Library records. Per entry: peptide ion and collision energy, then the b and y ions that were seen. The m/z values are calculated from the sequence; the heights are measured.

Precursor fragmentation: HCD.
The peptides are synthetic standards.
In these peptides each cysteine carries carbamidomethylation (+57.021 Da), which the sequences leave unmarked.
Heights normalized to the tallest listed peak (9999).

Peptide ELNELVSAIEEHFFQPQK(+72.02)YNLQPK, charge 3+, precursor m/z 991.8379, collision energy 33
147.113: 2602 "y1"
243.134: 2663 "b2"
244.166: 9999 "y2"
357.177: 7328 "b3"
372.224: 1022 "y3"
485.308: 1112 "y4"
486.219: 3933 "b4"
599.304: 1389 "b5"
599.351: 1177 "y5"
762.414: 1970 "y6"
873.952: 1208 "y13++"
1138.571: 2008 "y18++"
1187.642: 8817 "y9"
1315.700: 1088 "y10"
1462.769: 3430 "y11"
1609.837: 2445 "y12"

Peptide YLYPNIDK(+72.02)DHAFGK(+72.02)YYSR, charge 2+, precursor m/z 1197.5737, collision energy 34
175.119: 2571 "y1"
262.151: 1608 "y2"
277.155: 7240 "b2"
425.214: 1763 "y3"
440.218: 3662 "b3"
588.278: 2844 "y4"
600.793: 558 "y9++"
758.365: 1012 "y11++"
788.394: 1290 "y5"
815.878: 944 "y12++"
845.415: 4787 "y6"
872.420: 815 "y13++"
929.442: 862 "y14++"
977.968: 7192 "y15++"
992.484: 6083 "y7"
1059.500: 2624 "y16++"
1063.521: 5258 "y8"
1110.518: 1018 "b17++"
1116.042: 211 "y17++"
1200.580: 9999 "y9"
1315.607: 3806 "y10"
1331.627: 287 "b10"
1515.723: 3608 "y11"
1630.750: 3454 "y12"
1743.834: 709 "y13"
1857.877: 937 "y14"
1954.929: 1699 "y15"

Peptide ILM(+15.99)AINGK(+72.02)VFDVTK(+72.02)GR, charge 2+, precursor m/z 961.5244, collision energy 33
175.119: 1488 "y1"
227.175: 1677 "b2"
232.140: 1296 "y2"
374.211: 4704 "b3"
432.257: 1127 "y3"
445.248: 4716 "b4"
533.304: 2763 "y4"
558.332: 746 "b5"
632.373: 4082 "y5"
729.396: 267 "b7"
747.400: 1849 "y6"
894.468: 5234 "y7"
929.512: 240 "b8"
993.536: 4660 "y8"
1193.652: 1629 "y9"
1250.674: 4982 "y10"
1364.717: 9999 "y11"
1477.801: 2240 "y12"
1490.792: 253 "b13"
1548.838: 2954 "y13"

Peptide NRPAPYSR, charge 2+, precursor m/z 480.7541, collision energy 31
175.119: 3344 "y1"
220.124: 73 "b4++"
261.637: 199 "y4++"
262.151: 431 "y2"
268.651: 648 "b5++"
271.151: 4658 "b2"
297.156: 55 "y5++"
345.682: 1103 "y6++"
350.182: 143 "b6++"
368.204: 63 "b3"
393.698: 102 "b7++"
423.733: 349 "y7++"
425.214: 182 "y3"
439.241: 1638 "b4"
522.267: 1483 "y4"
536.294: 121 "b5"
593.304: 453 "y5"
690.357: 9999 "y6"
699.357: 1515 "b6"
786.389: 1273 "b7"

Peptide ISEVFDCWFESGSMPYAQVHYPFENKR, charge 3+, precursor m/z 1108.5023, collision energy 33
175.119: 3708 "y1"
201.123: 1588 "b2"
330.166: 2949 "b3"
417.257: 868 "y3"
429.234: 887 "b4"
790.421: 9999 "y6"
824.915: 2369 "y13++"
953.484: 4284 "y7"
962.462: 1047 "y16++"
1005.978: 1805 "y17++"
1090.543: 6381 "y8"
1189.611: 1462 "y9"
1317.089: 1119 "y21++"
1388.707: 1355 "y11"
1648.823: 2225 "y13"

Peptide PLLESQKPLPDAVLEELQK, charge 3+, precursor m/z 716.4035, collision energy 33
147.113: 5131 "y1"
211.144: 9999 "b2"
275.171: 1146 "y2"
324.228: 2182 "b3"
388.255: 1117 "y3"
503.800: 803 "b9++"
517.298: 1371 "y4"
571.309: 1335 "y10++"
646.341: 1709 "y5"
668.361: 798 "b6"
759.425: 3437 "y6"
796.456: 2280 "b7"
858.493: 1053 "y7"
912.491: 1024 "y16++"
929.530: 1842 "y8"
969.033: 2903 "y17++"
1006.593: 1035 "b9"
1044.557: 1046 "y9"
1141.610: 6225 "y10"
1218.673: 7441 "b11"
1289.710: 8027 "b12"
1351.747: 6362 "y12"

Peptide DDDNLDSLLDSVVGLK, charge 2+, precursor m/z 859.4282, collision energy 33
147.113: 2422 "y1"
231.061: 5122 "b2"
260.197: 740 "y2"
317.218: 5829 "y3"
346.088: 3276 "b3"
416.287: 4729 "y4"
460.131: 3964 "b4"
515.355: 983 "y5"
573.215: 3733 "b5"
602.387: 4174 "y6"
688.242: 372 "b6"
717.414: 4353 "y7"
775.274: 549 "b7"
830.498: 7343 "y8"
888.358: 354 "b8"
943.582: 3130 "y9"
1030.614: 6860 "y10"
1145.641: 9999 "y11"
1258.725: 1887 "y12"
1372.768: 462 "y13"

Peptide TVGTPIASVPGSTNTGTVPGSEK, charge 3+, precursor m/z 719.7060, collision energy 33
147.113: 9999 "y1"
201.123: 3032 "b2"
258.145: 3908 "b3"
276.155: 1698 "y2"
359.193: 2315 "b4"
616.330: 4597 "y6"
640.366: 2058 "b7"
717.378: 8222 "y7"
923.520: 1220 "b10"

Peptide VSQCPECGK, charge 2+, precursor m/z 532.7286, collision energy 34
147.113: 3842 "y1"
187.108: 9999 "b2"
204.134: 1086 "y2"
247.107: 344 "y4++"
315.166: 371 "b3"
364.165: 2430 "y3"
475.197: 1067 "b4"
572.250: 781 "b5"
590.260: 443 "y5"